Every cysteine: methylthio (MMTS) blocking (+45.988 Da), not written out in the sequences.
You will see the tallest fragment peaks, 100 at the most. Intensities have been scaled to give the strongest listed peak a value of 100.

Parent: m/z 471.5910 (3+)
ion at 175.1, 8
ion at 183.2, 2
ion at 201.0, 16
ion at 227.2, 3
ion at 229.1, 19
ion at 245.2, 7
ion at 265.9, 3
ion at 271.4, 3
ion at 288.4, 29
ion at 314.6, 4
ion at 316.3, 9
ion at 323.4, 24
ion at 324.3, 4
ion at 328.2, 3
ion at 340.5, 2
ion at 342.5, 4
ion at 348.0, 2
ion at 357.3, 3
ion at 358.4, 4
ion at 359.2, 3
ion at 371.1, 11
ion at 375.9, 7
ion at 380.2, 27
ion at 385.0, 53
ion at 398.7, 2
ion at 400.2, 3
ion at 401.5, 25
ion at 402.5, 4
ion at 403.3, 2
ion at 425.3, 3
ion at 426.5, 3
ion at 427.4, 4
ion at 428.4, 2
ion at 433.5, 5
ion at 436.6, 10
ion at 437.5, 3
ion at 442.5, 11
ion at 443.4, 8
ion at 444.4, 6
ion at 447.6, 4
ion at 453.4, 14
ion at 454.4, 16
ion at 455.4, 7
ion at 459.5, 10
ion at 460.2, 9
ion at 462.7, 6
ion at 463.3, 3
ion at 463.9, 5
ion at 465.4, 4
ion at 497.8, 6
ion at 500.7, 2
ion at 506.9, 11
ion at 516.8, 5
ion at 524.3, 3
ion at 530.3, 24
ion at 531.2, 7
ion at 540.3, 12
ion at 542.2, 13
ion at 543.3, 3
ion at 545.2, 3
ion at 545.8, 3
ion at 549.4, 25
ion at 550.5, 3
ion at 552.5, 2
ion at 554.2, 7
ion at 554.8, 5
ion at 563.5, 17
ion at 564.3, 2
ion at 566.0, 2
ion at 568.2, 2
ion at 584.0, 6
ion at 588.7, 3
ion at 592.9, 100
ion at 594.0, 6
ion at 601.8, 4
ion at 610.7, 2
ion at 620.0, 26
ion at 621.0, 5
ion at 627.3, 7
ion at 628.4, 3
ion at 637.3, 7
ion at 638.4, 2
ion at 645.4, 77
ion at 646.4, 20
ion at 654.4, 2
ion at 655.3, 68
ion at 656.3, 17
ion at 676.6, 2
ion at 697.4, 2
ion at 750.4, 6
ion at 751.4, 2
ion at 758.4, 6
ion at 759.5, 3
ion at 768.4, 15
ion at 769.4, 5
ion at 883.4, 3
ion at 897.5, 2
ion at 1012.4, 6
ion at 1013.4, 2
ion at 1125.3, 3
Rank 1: DLSPELLDEILR, probability 99%
Modifications: none
Molecular formula: C62H105N15O22
Monoisotopic mass: 1411.7559 Da
Precursor error: -3.3 ppm
Matched intensity: 65%
Bonds covered: 9 of 11
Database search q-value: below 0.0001
Protein: Sodium/potassium-transporting ATPase subunit alpha (BEMITA_LOCUS13084, A0A9P0G349)
Protein's organism: Bemisia tabaci
Annotated peaks:
mz,ion
175.1,y1
201.0,a2 or y3²⁺
229.1,b2
316.3,b3
323.4,y5²⁺
380.2,y6²⁺
385.0,b7²⁺
436.6,y7²⁺
442.5,b8²⁺
506.9,b9²⁺
530.3,y4
531.2,y4 M+1
540.3,y9-H2O²⁺
542.2,b5
543.3,b5 M+1
549.4,y9²⁺
563.5,b10²⁺
592.9,y10²⁺
620.0,b11²⁺
637.3,b6-H2O
638.4,b6-H2O M+1
645.4,y5
646.4,y5 M+1
655.3,b6
656.3,b6 M+1
750.4,b7-H2O
751.4,b7-H2O M+1
758.4,y6
759.5,y6 M+1
768.4,b7
769.4,b7 M+1
883.4,b8

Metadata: The analysed material came from Bemisia tabaci. Protease used: trypsin. The instrument was LTQ Orbitrap Velos. Expect fragment mass errors of up to 0.5 m/z.